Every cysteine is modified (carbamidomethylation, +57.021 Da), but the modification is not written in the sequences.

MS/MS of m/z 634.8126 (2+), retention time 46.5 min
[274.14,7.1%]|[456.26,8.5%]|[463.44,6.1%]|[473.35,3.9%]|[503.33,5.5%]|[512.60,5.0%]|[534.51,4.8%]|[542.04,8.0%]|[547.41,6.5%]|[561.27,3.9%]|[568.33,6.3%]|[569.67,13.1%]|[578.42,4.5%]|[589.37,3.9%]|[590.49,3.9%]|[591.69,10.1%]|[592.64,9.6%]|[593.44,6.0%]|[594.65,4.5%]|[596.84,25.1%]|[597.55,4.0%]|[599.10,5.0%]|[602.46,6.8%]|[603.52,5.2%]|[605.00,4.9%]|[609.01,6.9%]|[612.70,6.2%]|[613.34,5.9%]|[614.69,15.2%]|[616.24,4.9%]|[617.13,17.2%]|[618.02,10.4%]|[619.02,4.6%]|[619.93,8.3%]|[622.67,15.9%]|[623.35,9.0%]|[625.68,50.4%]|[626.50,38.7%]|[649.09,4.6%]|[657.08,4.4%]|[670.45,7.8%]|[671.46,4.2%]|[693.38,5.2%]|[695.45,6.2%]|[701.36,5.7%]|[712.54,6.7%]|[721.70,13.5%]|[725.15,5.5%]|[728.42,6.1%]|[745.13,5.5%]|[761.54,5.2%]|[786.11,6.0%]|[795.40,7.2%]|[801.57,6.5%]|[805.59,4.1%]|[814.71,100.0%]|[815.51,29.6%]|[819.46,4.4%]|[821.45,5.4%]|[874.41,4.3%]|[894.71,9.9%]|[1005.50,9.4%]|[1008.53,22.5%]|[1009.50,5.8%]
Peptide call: IFSGYVENPDK, probability 50% / other, probability 50%
Neutral mass: 1267.611 Da
Explained peaks: y(4) = 473.35, y(6) = 701.36, y(9) = 1008.53, b(5) = 568.33, y(4)-NH3 = 456.26, parent-H2O 2+ = 625.68, y(9) isotope = 1009.50

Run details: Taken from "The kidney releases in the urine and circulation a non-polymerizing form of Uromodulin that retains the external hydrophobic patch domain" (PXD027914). The sample comes from Homo sapiens. Experimental condition: method: Orbitrap Fusion Lumos, trypsin digest, CID. The peptides result from digestion with trypsin. Fragmentation type: CID. Fragments were measured at unit resolution, so match them within 0.5 m/z.